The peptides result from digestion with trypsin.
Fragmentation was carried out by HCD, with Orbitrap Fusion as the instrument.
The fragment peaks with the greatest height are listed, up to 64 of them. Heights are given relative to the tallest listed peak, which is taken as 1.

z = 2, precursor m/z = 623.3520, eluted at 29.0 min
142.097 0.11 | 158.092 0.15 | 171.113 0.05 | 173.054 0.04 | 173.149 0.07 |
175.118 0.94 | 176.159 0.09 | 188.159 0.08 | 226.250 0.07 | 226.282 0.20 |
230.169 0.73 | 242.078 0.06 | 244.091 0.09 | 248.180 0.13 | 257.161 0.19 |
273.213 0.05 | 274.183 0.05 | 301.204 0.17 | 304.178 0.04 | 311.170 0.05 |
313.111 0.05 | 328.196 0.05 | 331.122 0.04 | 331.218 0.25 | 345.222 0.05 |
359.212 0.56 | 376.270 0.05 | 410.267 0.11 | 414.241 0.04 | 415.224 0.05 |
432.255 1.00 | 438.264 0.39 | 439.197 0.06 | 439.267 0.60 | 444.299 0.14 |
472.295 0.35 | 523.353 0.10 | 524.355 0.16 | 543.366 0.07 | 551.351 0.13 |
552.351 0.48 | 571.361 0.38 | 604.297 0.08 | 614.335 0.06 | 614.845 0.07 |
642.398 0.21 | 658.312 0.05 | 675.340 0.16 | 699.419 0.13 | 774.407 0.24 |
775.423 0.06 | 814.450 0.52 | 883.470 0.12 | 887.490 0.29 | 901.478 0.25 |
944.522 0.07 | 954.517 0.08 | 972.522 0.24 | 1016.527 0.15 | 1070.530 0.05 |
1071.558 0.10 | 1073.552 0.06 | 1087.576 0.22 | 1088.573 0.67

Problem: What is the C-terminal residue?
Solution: Residue: arginine (R).

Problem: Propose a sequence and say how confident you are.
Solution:
  (+229.16)-ELVAGDSAVR | 0.99

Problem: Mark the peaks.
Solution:
m/z 158.092: y1-17
m/z 171.113: internal-VA
m/z 173.054: internal-GD
m/z 175.118: y1
m/z 230.169: intact tag
m/z 244.091: internal-AGD
m/z 257.161: y2-17
m/z 274.183: y2
m/z 328.196: y3-17
m/z 331.122: internal-AGDS
m/z 331.218: a1
m/z 345.222: y3
m/z 359.212: b1
m/z 414.241: y4-18
m/z 415.224: y4-17
m/z 432.255: y4
m/z 444.299: a2
m/z 472.295: b2
m/z 543.366: a3
m/z 571.361: b3
m/z 604.297: y6
m/z 614.845: p-17(2+)
m/z 642.398: b4
m/z 658.312: y7-17
m/z 675.340: y7
m/z 699.419: b5
m/z 774.407: y8
m/z 814.450: b6
m/z 883.470: b7-18
m/z 887.490: y9
m/z 901.478: b7
m/z 944.522: a8
m/z 954.517: b8-18
m/z 972.522: b8

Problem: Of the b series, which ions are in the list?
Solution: b1, b2, b3, b4, b5, b6, b7 and b8.

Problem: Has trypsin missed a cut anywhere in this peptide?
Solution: No, none.

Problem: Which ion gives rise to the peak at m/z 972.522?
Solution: Ion b8 is the peak at m/z 972.522: the first 8 residues (ELVAGDSA), charge 1+.